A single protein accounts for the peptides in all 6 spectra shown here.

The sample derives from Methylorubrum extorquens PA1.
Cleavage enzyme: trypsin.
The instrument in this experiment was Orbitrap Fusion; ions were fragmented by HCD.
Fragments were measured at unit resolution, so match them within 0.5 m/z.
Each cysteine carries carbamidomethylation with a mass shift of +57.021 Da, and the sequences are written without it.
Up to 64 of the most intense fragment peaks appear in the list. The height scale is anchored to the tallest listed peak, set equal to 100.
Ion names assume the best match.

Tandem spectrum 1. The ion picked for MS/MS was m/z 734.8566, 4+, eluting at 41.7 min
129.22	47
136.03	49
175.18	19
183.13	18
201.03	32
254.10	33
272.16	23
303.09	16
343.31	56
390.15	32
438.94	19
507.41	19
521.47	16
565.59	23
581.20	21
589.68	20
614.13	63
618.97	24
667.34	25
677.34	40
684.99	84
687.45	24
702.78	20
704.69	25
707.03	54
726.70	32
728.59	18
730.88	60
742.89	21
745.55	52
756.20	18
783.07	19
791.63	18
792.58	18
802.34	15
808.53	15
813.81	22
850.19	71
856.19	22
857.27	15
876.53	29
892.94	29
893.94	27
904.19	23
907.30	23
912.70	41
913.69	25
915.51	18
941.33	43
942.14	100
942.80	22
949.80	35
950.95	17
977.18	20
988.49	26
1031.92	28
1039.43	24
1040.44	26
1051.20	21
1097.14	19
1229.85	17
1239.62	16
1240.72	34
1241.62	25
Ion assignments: 175.18 = y1 +R, 303.09 = y3 +GA, 390.15 = y4 +S, 614.13 = y6 +SH, 745.55 = y7 +M, 876.53 = y8 +M, 438.94 = y8++, 1039.43 = y9 +Y, 1239.62 = y11 +SI, 677.34 = y12++ +N, 726.70 = y13++ +V, 912.70 = y16++ +DKQ, 856.19 = y23+++, 942.14 = y26+++ +SAV, 201.03 = b2 +IS, 272.16 = b3 +A, 742.89 = b14++, 792.58 = b15++ +V, 892.94 = b17++ +NS, 949.80 = b18++ +I, 183.13 = b2-H2O, 254.10 = b3-H2O, 136.03 = Y immonium
Possible identities:
1) ISAVQKDENGADKQVNSIYMMSHSGAR, 99%

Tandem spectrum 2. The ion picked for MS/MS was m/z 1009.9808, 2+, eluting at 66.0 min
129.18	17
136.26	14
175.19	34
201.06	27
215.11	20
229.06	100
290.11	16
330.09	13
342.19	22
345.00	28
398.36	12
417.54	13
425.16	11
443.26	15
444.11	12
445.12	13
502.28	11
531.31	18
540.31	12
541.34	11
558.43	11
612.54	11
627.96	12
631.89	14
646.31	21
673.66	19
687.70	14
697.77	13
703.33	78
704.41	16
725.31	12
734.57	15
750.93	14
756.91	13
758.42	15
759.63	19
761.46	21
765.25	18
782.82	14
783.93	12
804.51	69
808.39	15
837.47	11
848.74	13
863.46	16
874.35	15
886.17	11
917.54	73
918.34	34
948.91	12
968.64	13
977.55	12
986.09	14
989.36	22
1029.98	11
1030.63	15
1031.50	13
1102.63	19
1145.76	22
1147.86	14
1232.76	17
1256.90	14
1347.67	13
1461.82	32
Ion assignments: 175.19 = y1 +R, 290.11 = y2 +D, 531.31 = y4 +QI, 646.31 = y5 +D, 703.33 = y6 +G, 804.51 = y7 +T, 917.54 = y8 +L, 1030.63 = y9 +I, 1145.76 = y10 +D, 1232.76 = y11 +S, 1347.67 = y12 +D, 1461.82 = y14 +GG, 229.06 = b2 +VE, 342.19 = b3 +I, 443.26 = b4 +T, 558.43 = b5 +D, 874.35 = b9, 989.36 = b10 +D, 1102.63 = b11 +I, 425.16 = b4-H2O, 540.31 = b5-H2O, 201.06 = a2, 704.41 = y6 M+1
Possible identities:
1) VEITDGGDSDILTGDQIDR, 99%

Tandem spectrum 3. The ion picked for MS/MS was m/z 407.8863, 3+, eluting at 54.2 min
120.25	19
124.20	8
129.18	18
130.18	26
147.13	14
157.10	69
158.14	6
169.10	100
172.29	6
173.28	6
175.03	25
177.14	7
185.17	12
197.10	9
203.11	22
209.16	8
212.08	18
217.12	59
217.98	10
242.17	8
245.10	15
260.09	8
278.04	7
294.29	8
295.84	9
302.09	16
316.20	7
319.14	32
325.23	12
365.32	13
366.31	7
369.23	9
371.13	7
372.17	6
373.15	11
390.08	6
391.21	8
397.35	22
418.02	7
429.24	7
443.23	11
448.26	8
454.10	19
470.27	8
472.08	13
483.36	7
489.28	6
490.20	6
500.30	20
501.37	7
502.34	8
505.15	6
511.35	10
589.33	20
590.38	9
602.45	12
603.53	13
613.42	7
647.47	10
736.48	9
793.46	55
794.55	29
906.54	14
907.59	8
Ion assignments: 147.13 = y1 +K, 294.29 = y2 +F, 365.32 = y3 +A, 502.34 = y4 +H, 589.33 = y5 +S, 736.48 = y6 +F, 793.46 = y7 +G, 397.35 = y7++, 906.54 = y8 +L, 454.10 = y8++, 489.28 = y9++ +A, 245.10 = b2 +IM, 316.20 = b3 +A, 129.18 = y1-H2O, 217.12 = a2, 120.25 = F immonium, 590.38 = y5 M+1, 794.55 = y7 M+1, 907.59 = y8 M+1
Possible identities:
1) IMALGFSHAFK, 99%

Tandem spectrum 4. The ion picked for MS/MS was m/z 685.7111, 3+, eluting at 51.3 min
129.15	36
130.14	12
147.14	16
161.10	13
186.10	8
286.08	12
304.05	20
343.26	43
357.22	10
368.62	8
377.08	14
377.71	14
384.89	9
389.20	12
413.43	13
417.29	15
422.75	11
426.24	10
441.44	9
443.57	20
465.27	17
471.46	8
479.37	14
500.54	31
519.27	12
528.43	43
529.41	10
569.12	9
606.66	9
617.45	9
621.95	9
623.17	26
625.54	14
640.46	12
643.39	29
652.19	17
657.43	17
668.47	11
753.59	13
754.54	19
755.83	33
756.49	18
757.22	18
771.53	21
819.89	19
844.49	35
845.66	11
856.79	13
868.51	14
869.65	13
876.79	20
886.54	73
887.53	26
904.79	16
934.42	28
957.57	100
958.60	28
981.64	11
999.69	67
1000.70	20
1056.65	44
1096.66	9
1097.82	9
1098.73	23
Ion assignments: 147.14 = y1 +K, 343.26 = y3 +PV, 471.46 = y4 +K, 528.43 = y5 +G, 771.53 = y7 +QD, 886.54 = y8 +D, 999.69 = y9 +L, 500.54 = y9++, 1098.73 = y10 +V, 606.66 = y11++ +L, 876.79 = y16++, 934.42 = y17++ +D, 417.29 = b4, 357.22 = b7++ +KPA, 844.49 = b8 +M, 422.75 = b8++, 957.57 = b9 +L, 479.37 = b9++, 1056.65 = b10 +V, 129.15 = y1-H2O, 868.51 = y8-H2O, 981.64 = y9-H2O, 161.10 = a2, 529.41 = y5 M+1, 845.66 = b8 M+1, 887.53 = y8 M+1, 958.60 = b9 M+1, 1000.70 = y9 M+1
Possible identities:
1) TSDLKPAMLVLDQDGKPVK, 99%

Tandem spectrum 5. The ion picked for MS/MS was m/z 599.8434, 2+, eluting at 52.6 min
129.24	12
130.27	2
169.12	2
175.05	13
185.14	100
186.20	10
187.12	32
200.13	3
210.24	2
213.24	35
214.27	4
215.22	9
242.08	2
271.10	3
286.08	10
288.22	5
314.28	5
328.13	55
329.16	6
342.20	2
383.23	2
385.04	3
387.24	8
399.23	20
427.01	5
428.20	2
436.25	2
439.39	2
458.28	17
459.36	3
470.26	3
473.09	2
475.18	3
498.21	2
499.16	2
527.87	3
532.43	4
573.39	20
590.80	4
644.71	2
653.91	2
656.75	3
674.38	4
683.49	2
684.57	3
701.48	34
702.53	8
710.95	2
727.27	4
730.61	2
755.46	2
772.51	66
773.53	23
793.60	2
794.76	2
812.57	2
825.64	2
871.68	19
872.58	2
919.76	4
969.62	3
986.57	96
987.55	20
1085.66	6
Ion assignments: 175.05 = y1 +R, 288.22 = y2 +I, 387.24 = y3 +V, 458.28 = y4 +A, 573.39 = y5 +D, 701.48 = y6 +Q, 772.51 = y7 +A, 871.68 = y8 +V, 436.25 = y8++, 986.57 = y9 +D, 1085.66 = y10 +V, 213.24 = b2 +LV, 328.13 = b3 +D, 498.21 = b5 +VA, 812.57 = b8 +QDA, 683.49 = y6-H2O, 755.46 = y7-NH3, 969.62 = y9-NH3, 185.14 = a2, 399.23 = a4, 459.36 = y4 M+1, 702.53 = y6 M+1, 773.53 = y7 M+1, 872.58 = y8 M+1, 987.55 = y9 M+1
Possible identities:
1) LVDVAQDAVIR, 99%

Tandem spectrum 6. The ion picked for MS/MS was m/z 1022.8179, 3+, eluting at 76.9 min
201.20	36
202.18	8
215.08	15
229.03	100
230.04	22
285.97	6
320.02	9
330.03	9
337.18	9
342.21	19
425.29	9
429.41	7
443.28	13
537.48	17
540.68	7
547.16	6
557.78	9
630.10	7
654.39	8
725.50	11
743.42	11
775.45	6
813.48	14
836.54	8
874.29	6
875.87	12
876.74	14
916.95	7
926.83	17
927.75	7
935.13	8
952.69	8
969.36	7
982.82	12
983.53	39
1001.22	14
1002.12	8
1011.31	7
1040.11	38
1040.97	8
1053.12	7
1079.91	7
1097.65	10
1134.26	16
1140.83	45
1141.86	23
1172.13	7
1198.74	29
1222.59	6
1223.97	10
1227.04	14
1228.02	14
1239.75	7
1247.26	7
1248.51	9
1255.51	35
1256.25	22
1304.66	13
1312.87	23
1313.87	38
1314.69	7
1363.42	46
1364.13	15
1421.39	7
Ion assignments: 537.48 = y4, 836.54 = y7 +LAD, 1222.59 = y10 +RTE, 875.87 = y15++, 926.83 = y16++ +T, 982.82 = y17++ +L, 1140.83 = y20++ +SDI, 1227.04 = y22++ +GD, 1255.51 = y23++ +G, 1312.87 = y24++ +D, 1363.42 = y25++ +T, 229.03 = b2 +VE, 342.21 = b3 +I, 443.28 = b4 +T, 874.29 = b9, 1001.22 = b19++, 425.29 = b4-H2O, 654.39 = b7-H2O, 201.20 = a2
Possible identities:
1) VEITDGGDSDILTGDQIDRTELADFNEK, 99%

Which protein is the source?
DNA-directed RNA polymerase subunit beta' (rpoC, A9W8N9).

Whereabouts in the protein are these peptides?
IMALGFSHAFK (634-644), ISAVQKDENGADKQVNSIYMMSHSGAR (711-737), LVDVAQDAVIR (806-816), TSDLKPAMLVLDQDGKPVK (1074-1092), VEITDGGDSDILTGDQIDR (1266-1284), VEITDGGDSDILTGDQIDRTELADFNEK (1266-1293).

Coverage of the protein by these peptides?
96 of 1405 amino acid residues (7%).